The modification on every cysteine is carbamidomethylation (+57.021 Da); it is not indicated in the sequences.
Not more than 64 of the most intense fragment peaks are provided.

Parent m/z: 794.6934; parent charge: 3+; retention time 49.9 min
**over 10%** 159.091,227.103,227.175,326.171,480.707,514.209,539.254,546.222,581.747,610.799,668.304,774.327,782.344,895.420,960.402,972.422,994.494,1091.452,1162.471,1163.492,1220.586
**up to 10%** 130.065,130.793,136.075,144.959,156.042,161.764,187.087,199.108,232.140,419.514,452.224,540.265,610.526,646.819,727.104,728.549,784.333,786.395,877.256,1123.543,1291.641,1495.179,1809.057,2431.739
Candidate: SMHGTPYWMAPEVINESGYGR
Est. probability: 99%
PTMs: none
Formula: C105H152N28O32S2
Calculated monoisotopic mass: 2381.0569 Da
Mass error: +0.6 ppm
Matched intensity: 79%
Precursor neutral mass: 2381.058 Da
Order taken from the database: S1-T5, P6-Y7, G18-Y19, G20-R21
Fragment annotation: 1220.586 y11, 782.344 y7, 895.420 y8, 610.799 y11++, 227.103 PE internal, 539.254 y5, 1162.471 b10, 960.402 b8, 326.171 PEV internal, 159.091 imm W, 514.209 b5, 480.707 b8++, 774.327 b7, 994.494 y9, 668.304 y6, 546.222 b9++, 1091.452 b9, 581.747 b10++, 1291.641 y12, 1123.543 y10, 452.224 y4, 199.108 TP internal, 232.140 y2, 136.075 imm Y

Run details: Material from Homo sapiens was analysed. Protease for the digest: trypsin. MS2 fragmentation method: HCD.